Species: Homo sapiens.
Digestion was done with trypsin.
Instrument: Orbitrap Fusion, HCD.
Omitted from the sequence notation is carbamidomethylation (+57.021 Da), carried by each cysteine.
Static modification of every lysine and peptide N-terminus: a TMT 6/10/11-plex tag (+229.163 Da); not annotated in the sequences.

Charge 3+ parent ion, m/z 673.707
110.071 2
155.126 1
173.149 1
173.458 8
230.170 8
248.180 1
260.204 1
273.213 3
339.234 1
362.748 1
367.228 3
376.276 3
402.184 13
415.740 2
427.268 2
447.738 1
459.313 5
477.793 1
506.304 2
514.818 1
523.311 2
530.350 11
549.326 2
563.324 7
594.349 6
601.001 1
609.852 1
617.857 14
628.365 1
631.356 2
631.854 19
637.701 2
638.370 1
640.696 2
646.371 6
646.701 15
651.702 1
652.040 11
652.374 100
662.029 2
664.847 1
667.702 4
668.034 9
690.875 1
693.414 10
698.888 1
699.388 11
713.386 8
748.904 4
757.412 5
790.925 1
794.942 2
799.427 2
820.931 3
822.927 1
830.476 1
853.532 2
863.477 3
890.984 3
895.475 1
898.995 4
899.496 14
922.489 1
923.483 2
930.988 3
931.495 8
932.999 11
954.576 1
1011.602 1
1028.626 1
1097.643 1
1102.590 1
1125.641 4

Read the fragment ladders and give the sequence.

The precursor at m/z 673.707, charge 3+, has a neutral mass of 2018.099 Da.

y series read C-terminus first; origin at water plus a proton (19.018):
y1 376.276: +357.258 = K(+229.16)
y2 523.311: +147.035 = M(+15.99)
y3 594.349: +71.038 = A
y4 757.412: +163.063 = Y
The whole peptide (MH+) lies 1261.69 above the last y ion, matching a stretch that the mass alone does not identify

b ladder, starting at 1.007 for a proton, read from the N-terminus:
b1 367.228: +366.221 = H with the terminal +229.16
b3 853.532: +486.304 = a gap, perhaps E + K(+229.16)
b4 954.576: +101.044 = T
b5 1011.602: +57.026 = G
b6 1125.641: +114.039 = N

b 1125.641 plus y 757.412 differs from the neutral mass plus two protons by 137.06 = H

Putting the steps together: H[486.304 Da]TGNHYAM[+15.9949]K. This is not a full sequence.

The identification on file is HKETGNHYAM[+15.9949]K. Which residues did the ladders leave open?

486.304 Da is K[+229.1629]E, whose residues add up to 486.300.
The whole peptide comes to 2018.098 Da, against 2018.099 measured.

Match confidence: near certain
What each peak is: precursor-64^3 at 652.374; b7^2 at 631.854; y3-64 at 530.350; y4-64 at 693.414; precursor-17^3 at 668.034; b8^2 at 713.386; whole tag at 230.170; b6^2 at 563.324; y3 at 594.349; y2-64 at 459.313; y4 at 757.412; b6 at 1125.641; precursor-18^3 at 667.702; b9^2 at 748.904; y1 at 376.276; b1 at 367.228; b3^2 at 427.268; y2 at 523.311; immonium H at 110.071; b3 at 853.532; y5-64^2 at 415.740; b5^2 at 506.304; y5^2 at 447.738; y8-64 at 1102.590; b4^2 at 477.793; b4 at 954.576; a6 at 1097.643; a1 at 339.234; b2^2 at 362.748; b5 at 1011.602; y5-64 at 830.476